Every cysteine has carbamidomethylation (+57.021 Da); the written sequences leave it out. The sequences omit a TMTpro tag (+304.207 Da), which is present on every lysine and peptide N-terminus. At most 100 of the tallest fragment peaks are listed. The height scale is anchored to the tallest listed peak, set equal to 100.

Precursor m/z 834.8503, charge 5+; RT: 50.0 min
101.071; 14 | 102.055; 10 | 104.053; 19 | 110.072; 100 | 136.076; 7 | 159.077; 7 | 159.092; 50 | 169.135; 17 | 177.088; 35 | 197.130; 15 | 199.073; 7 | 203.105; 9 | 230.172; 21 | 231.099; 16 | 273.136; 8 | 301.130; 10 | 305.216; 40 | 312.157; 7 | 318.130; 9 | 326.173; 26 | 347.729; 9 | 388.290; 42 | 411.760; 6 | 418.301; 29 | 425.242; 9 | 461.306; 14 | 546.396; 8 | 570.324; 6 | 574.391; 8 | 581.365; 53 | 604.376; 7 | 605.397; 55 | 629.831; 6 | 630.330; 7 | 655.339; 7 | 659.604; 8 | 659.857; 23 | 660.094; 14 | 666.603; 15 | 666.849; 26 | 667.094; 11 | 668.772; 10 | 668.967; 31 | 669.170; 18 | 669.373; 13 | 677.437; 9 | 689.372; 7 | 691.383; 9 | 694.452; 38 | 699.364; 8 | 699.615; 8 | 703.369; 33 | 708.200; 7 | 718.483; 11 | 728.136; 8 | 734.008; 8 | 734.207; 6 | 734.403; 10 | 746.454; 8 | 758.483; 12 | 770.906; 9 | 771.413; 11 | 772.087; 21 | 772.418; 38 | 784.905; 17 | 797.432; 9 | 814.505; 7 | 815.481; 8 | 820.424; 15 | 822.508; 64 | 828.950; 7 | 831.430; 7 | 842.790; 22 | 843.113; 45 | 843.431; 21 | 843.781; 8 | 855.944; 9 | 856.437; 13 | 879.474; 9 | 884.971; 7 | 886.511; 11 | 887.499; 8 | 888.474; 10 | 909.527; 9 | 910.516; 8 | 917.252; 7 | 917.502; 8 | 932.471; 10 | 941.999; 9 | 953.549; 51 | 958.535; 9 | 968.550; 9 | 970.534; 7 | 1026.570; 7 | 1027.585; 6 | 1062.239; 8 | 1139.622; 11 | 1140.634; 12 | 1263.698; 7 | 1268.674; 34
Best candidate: LYLQMWEHYAAGNKPDHMIKPVEVTESA
Assignment confidence: secure
Modifications: only the fixed ones
Calculated monoisotopic mass: 4169.1900 Da
Precursor mass error: +6.0 ppm
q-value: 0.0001
Fragment annotation: 177.088 [y2]; 1263.698 [y9]; 418.301 [b1]; 581.365 [b2]; 694.452 [b3]; 822.508 [b4]; 953.549 [b5]; 1139.622 [b6]; 1268.674 [b7]; 703.369 [b8^2]; 784.905 [b9^2]; 820.424 [b10^2]; 855.944 [b11^2]; 772.087 [b14^3]; 842.790 [b16^3]; 888.474 [b17^3]; 159.077 [y2-18]; 932.471 [b13-18^2]; 318.130 [internal TES]; 326.173 [internal PVE]; 425.242 [internal PVEV]; 604.376 [internal GNK]; 677.437 [internal MIK]; 101.071 [immonium Q]; 102.055 [immonium E]; 104.053 [immonium M]; 110.072 [immonium H]; 136.076 [immonium Y]; 159.092 [immonium W]; 305.216 [tag ion]; 772.418 [b14^3 13C]; 1140.634 [b6 13C]

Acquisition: The sample was taken from Mus musculus. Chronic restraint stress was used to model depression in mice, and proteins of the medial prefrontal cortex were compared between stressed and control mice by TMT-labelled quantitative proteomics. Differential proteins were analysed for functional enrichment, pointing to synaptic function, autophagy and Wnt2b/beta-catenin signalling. Conditions of this sample: material: medial prefrontal cortex. Proteins were subjected to digestion with trypsin. Spectra were acquired on Orbitrap Fusion Lumos.